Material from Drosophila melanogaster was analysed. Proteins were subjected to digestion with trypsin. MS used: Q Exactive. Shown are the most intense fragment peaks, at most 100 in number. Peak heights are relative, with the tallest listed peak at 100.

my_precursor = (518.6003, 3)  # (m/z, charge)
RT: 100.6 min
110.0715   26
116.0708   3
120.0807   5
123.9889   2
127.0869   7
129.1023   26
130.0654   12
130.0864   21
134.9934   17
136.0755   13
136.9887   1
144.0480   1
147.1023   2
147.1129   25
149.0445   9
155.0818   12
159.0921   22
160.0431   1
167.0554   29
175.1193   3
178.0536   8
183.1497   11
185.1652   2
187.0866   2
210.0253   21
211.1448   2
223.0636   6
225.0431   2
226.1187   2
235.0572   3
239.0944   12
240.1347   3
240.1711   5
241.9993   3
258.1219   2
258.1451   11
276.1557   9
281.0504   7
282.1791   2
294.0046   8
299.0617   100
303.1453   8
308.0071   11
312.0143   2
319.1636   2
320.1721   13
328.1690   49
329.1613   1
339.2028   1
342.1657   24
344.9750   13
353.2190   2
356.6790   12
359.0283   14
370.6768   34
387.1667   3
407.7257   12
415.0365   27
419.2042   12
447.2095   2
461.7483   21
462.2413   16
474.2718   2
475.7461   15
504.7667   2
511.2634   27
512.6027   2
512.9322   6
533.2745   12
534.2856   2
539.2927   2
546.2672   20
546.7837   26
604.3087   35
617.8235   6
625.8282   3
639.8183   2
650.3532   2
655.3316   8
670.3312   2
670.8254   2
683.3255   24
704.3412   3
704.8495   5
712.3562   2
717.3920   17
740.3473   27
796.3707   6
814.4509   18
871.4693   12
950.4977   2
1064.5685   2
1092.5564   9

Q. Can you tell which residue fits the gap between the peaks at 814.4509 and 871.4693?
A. With a residue mass of 57.0215, glycine (G) matches the gap of 57.0184.

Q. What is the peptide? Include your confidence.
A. YRPEHGPIAAWEK
Estimated probability: 0.99

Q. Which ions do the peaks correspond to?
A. 604.3087 = y5+ | 370.6768 = b6++ | 511.2634 = b9++ | 740.3473 = b6+ | 110.0715 = H immonium | 546.7837 = b10++ | 129.1023 = y1-H2O+ | 147.1129 = y1+ | 683.3255 = b5+ | 342.1657 = b5++ | 159.0921 = W immonium | 130.0864 = y1-NH3+ | 546.2672 = b4+ | 814.4509 = y7+ | 717.3920 = y6+ | 475.7461 = b8++ | 136.0755 = Y immonium | 320.1721 = b2+ | 419.2042 = b7++ | 533.2745 = y4+ | 871.4693 = y8+ | 155.0818 = int. GP | 407.7257 = y7++ | 258.1451 = y2-H2O+ | 183.1497 = int. PI-CO | 1092.5564 = b10+ | 276.1557 = y2+ | 303.1453 = b2-NH3+ | 655.3316 = a5+ | 127.0869 = int. GP-CO | 387.1667 = int. AWE | 704.3412 = b12++ | 211.1448 = int. PI | 504.7667 = y9++ | 353.2190 = int. PIAA | 712.3562 = a6+ | 639.8183 = b11++ | 1064.5685 = a10+ | 512.6027 = prec-H2O+++ | 258.1219 = int. AW | 282.1791 = int. PIA | 329.1613 = int. AAW | 339.2028 = int. GPIA

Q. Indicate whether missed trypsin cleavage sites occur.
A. No missed sites.

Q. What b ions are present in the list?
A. b2, b4, b5, b6, b7, b8, b9, b10, b11 and b12.